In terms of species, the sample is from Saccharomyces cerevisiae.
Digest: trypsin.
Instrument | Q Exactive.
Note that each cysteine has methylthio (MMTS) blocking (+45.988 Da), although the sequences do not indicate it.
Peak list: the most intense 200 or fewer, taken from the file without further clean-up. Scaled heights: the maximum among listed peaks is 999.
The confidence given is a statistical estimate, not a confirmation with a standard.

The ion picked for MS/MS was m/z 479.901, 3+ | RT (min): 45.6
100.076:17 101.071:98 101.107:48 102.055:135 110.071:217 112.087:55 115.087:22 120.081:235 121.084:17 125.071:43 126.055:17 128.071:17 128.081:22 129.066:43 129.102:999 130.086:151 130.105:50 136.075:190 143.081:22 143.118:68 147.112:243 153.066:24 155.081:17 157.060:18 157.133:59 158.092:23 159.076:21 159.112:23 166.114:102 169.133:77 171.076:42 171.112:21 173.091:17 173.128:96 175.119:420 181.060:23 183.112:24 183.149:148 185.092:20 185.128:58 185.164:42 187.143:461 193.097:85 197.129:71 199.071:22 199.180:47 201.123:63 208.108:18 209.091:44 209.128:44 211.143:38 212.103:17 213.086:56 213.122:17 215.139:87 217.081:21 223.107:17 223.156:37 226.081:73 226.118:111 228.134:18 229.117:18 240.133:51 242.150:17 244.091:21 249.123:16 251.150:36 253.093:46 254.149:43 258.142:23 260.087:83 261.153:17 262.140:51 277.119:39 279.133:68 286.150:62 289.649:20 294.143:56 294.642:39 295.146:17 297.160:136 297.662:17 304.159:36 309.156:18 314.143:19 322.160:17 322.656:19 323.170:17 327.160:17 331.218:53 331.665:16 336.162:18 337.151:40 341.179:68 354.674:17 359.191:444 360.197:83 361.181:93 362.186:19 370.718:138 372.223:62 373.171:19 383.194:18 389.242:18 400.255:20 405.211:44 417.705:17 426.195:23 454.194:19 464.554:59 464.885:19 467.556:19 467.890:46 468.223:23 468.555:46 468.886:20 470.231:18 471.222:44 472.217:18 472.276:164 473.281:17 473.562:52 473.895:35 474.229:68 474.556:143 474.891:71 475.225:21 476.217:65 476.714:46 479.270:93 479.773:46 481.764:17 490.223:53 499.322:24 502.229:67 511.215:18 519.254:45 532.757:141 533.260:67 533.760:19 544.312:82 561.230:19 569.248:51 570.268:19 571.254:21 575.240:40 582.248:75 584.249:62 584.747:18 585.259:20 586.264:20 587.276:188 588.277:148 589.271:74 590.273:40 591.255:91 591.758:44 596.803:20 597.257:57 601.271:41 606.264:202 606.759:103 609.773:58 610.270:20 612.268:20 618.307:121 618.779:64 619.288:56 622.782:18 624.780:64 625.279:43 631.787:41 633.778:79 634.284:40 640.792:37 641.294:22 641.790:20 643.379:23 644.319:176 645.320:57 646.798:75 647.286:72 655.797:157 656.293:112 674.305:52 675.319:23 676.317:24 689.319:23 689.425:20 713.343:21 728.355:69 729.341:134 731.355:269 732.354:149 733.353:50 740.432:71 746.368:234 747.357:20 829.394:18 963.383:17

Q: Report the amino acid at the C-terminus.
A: Lysine, symbol K.

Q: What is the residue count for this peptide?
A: Length: 13 residues.

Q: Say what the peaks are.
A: 147.112 y1, 262.140 y2, 359.191 y3, 472.276 y4, 644.319 y6, 731.355 y7, 405.211 b3, 519.254 b4, 426.195 b8²⁺, 129.102 y1-H2O, 130.086 y1-NH3, 341.179 y3-H2O, 570.268 y5-NH3, 713.343 y7-H2O, 502.229 b4-NH3, 689.319 b6-H2O, 101.107 a1, 474.229 prec-NH3³⁺, 260.087 int. SGD, 373.171 int. SGDL, 383.194 int. GDLP, 102.055 immonium E, 120.081 immonium F, 121.084 immonium F isotope, 130.105 y1-H2O isotope, 360.197 y3 isotope, 473.281 y4 isotope, 645.320 y6 isotope, 732.354 y7 isotope, 733.353 y7 2nd isotope

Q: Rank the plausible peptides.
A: KFENSTSGDLPDK [0.99]

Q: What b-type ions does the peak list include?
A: b3, b4 and b8.

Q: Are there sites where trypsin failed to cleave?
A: 1 missed, following K1.

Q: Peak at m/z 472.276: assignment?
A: m/z: 472.276 | Ion: y4 | Description: the last 4 residues (LPDK), charge 1+